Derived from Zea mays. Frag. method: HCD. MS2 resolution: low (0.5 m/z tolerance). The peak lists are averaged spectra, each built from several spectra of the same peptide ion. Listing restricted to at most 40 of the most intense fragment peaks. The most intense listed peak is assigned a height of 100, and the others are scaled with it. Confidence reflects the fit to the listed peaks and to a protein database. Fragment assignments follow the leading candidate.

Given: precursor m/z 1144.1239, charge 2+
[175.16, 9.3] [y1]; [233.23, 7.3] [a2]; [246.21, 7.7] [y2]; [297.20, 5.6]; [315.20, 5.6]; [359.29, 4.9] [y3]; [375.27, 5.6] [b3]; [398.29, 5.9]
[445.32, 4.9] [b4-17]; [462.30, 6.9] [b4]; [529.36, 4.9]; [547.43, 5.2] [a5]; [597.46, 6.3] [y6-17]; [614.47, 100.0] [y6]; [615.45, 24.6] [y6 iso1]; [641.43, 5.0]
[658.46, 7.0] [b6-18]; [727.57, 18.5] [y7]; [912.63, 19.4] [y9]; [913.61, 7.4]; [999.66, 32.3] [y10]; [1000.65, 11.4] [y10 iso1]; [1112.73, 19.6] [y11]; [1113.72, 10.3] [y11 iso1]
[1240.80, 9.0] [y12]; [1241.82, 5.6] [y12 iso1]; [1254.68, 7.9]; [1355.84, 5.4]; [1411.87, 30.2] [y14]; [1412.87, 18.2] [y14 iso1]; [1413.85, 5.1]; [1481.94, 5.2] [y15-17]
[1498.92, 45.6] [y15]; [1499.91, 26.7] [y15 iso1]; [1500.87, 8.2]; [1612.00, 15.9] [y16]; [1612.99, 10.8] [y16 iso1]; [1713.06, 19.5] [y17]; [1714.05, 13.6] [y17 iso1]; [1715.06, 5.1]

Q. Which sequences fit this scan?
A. FLNSLTLSGNQLSGQIPASLAR (confidence 0.99)

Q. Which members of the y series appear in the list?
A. y1, y2, y3, y6, y7, y9, y10, y11, y12, y14, y15, y16 and y17.

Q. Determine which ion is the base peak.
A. mz=614.47; ion=y6; description=the last 6 residues (PASLAR), charge 1+

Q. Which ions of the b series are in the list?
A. b3 and b4.

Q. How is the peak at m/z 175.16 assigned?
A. The peak at m/z 175.16 is assigned to y1, which represents the last residue (R), charge 1+.